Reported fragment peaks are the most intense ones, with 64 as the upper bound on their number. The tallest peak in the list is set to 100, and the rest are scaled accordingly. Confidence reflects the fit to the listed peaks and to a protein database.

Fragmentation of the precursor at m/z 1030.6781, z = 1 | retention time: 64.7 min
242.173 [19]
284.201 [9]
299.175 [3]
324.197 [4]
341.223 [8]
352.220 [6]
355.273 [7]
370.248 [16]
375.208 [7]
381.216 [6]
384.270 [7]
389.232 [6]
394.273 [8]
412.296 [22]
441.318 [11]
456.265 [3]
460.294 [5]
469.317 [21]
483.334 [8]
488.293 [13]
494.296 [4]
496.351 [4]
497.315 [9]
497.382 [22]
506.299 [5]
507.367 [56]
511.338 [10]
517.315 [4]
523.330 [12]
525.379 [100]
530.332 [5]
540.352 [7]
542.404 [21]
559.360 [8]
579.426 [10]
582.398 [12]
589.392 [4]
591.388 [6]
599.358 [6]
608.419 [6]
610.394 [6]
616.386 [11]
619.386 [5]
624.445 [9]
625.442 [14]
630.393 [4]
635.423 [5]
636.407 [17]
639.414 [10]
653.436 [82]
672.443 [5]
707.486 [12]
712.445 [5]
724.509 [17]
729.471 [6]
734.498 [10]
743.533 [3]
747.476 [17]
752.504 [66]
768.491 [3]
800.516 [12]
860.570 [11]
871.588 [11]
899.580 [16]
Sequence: GILKLQVFL
Match confidence: very strong, 99%
Mods: none; Elemental formula: C51H87N11O11; Theoretical neutral mass: 1029.6587 Da; Mass error: +11.8 ppm; Explained intensity: 66%; Bonds covered: 7 of 8; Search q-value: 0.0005; Protein's organism: Homo sapiens; Residues whose order the peaks leave open: G1-I2
Marked peaks:
* 525.379 = b5
* 653.436 = b6
* 752.504 = b7
* 507.367 = b5-H2O
* 497.382 = a5
* 412.296 = b4
* 469.317 = internal KLQV
* 724.509 = a7
* 636.407 = b6-NH3
* 747.476 = y6
* 370.248 = internal KLQ
* 899.580 = b8
* 625.442 = a6
* 488.293 = y4-H2O
* 860.570 = y7
* 871.588 = a8
* 734.498 = b7-H2O
* 284.201 = b3
* 341.223 = internal LQV
* 483.334 = internal LKLQ
* 355.273 = internal ILK
* 375.208 = internal QVF
* 635.423 = b6-H2O
* 619.386 = y5
* 506.299 = y4

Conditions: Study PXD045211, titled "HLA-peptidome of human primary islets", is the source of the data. The sample was taken from Homo sapiens. Recorded for this sample: material: pancreatic islets; clinical group: non-diabetic donor; treatment: none (untreated); extract: HLA class I-bound peptides (W6/32 immunoprecipitation). The samples were not digested with a protease. Data acquired on timsTOF SCP.